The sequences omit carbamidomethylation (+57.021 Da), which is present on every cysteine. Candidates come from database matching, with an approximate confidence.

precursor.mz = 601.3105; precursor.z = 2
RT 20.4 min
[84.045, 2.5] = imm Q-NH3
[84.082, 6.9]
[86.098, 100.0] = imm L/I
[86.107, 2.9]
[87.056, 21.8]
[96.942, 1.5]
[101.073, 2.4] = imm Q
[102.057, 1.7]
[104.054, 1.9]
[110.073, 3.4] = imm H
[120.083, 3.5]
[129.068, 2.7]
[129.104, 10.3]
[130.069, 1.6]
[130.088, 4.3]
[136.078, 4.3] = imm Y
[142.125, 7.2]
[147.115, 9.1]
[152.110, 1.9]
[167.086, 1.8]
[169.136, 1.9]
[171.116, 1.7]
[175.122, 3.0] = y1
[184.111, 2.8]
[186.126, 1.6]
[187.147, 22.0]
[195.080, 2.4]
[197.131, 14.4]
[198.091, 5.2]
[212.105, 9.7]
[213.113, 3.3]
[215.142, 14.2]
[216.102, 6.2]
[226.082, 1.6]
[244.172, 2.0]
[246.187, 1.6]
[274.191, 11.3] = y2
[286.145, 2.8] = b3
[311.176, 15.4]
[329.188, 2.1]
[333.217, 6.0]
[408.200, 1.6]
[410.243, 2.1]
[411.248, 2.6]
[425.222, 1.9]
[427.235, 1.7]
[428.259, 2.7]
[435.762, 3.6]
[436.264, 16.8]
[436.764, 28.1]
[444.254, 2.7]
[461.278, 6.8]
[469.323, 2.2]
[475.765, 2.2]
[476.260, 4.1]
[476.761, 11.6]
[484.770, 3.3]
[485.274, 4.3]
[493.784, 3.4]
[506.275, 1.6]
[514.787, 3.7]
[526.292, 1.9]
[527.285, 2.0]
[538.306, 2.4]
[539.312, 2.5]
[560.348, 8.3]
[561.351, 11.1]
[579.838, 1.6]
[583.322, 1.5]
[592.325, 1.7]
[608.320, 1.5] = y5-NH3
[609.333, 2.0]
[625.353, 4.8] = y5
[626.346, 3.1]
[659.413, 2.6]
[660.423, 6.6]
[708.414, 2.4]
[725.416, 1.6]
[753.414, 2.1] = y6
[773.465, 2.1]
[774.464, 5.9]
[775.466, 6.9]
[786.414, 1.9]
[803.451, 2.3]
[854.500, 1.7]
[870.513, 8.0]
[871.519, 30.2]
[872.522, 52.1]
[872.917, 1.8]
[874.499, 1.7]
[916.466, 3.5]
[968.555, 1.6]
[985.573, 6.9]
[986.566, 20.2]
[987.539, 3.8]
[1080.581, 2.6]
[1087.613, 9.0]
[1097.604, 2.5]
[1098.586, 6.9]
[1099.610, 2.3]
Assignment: DGIYQHVDVR
Chance of being right: 0.30

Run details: Organism of origin: Homo sapiens. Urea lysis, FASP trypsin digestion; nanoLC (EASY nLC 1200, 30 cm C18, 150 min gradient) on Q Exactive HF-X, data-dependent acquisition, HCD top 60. Recorded for this sample: strain: HK-2; material: cells; treatment: sodium oxalate. Peptides were produced with trypsin as the protease. Fragmentation = HCD.